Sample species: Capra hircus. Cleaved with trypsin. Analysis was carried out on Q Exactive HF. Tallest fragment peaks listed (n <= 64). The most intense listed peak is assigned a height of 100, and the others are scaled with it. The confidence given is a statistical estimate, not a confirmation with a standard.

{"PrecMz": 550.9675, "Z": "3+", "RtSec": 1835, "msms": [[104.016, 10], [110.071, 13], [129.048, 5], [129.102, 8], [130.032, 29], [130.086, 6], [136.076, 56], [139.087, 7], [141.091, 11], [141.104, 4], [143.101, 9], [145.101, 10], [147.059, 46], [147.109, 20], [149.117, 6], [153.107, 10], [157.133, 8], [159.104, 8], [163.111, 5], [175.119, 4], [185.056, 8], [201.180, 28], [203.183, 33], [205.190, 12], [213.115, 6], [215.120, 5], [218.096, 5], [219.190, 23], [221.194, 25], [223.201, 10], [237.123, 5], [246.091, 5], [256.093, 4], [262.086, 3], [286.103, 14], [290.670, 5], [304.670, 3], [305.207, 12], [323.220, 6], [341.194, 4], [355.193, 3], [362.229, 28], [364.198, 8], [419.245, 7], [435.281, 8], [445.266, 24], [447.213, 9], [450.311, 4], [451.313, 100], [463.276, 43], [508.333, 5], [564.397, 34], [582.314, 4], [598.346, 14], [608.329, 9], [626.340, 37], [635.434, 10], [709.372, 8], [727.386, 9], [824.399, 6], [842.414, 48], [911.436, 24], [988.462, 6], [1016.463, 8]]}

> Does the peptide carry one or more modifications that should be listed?
Yes, the peptide bears an iTRAQ 8-plex tag on the N-terminus, propionamide on C6 and an iTRAQ 8-plex tag on K9.

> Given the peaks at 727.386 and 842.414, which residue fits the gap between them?
Gap 115.028: aspartate (D), residue mass 115.027.

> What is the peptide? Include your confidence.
{"(itraq8)-GTYTDC(pam)AIK(itraq8)": 0.90}

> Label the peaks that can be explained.
451.313 y1, 136.076 immonium Y, 842.414 b5, 463.276 b2, 626.340 b3, 564.397 y2, 362.229 b1, 445.266 b2-H2O, 598.346 a3, 305.207 tag ion, 635.434 y3, 608.329 b3-H2O, 727.386 b4, 435.281 a2, 1016.463 b6, 709.372 b4-H2O, 988.462 a6, 824.399 b5-H2O, 246.091 int C(pam)A

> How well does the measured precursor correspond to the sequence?
Compared with the calculated m/z (550.9709), the error amounts to -6.1 ppm.

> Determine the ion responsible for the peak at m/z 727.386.
Identity of m/z 727.386: b4 - the first 4 residues (GTYT), charge 1+.

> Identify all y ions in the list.
y1, y2 and y3.